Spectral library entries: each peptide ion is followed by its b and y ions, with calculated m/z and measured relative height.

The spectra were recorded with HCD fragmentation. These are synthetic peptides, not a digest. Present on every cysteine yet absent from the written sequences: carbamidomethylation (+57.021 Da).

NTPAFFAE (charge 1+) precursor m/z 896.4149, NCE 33
216.098 (64) <b2>
219.098 (24) <y2>
313.151 (10) <b3>
384.188 (46) <b4>
513.234 (68) <y4>
531.256 (20) <b5>
678.325 (16) <b6>
681.324 (100) <y6>

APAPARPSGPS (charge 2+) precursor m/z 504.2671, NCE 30
106.050 (3) <y1>
169.097 (52) <b2>
203.103 (17) <y2>
240.134 (29) <b3>
260.124 (5) <y3>
331.193 (1) <b7^2+>
337.187 (2) <b4>
384.704 (52) <y8^2+>
420.222 (10) <y9^2+>
444.209 (4) <y5>
468.749 (36) <y10^2+>
564.325 (3) <b6>
600.310 (2) <y6>
671.347 (14) <y7>
748.410 (2) <b8>
768.400 (100) <y8>
805.432 (5) <b9>
839.437 (44) <y9>
936.490 (4) <y10>

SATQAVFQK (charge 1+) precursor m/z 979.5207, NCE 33
147.113 (9) <y1>
159.076 (9) <b2>
260.124 (8) <b3>
275.171 (21) <y2>
388.183 (20) <b4>
422.240 (97) <y3>
459.220 (100) <b5>
521.308 (40) <y4>
558.288 (38) <b6>
592.345 (34) <y5>
705.357 (13) <b7>
720.404 (7) <y6>
821.452 (12) <y7>
833.415 (4) <b8>
892.489 (2) <y8>

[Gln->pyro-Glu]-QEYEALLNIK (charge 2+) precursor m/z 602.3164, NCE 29
147.113 (13) <y1>
241.082 (8) <b2>
260.197 (15) <y2>
300.708 (1) <y5^2+>
374.240 (39) <y3>
404.145 (37) <b3>
482.279 (9) <y8^2+>
487.324 (74) <y4>
533.188 (38) <b4>
600.408 (69) <y5>
604.225 (38) <b5>
671.445 (100) <y6>
717.309 (10) <b6>
800.488 (36) <y7>
830.393 (2) <b7>
963.551 (6) <y8>
1057.520 (2) <b9>

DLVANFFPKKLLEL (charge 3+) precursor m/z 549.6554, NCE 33
132.102 (7) <y1>
229.118 (93) <b2>
261.145 (7) <y2>
328.187 (11) <b3>
420.781 (7) <y7^2+>
494.315 (7) <y8^2+>
567.850 (11) <y9^2+>
615.408 (7) <y5>
624.871 (29) <y10^2+>
660.390 (100) <y11^2+>
709.924 (96) <y12^2+>
840.555 (36) <y7>
987.624 (11) <y8>

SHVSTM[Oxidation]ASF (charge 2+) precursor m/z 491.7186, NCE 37
166.086 (99) <y1>
225.098 (100) <b2>
253.118 (39) <y2>
324.167 (65) <b3>
365.663 (2) <b7^2+>
409.179 (2) <b8^2+>
411.199 (14) <b4>
512.246 (23) <b5>
572.238 (1) <y5>
659.282 (35) <b6>
730.319 (16) <b7>
817.351 (2) <b8>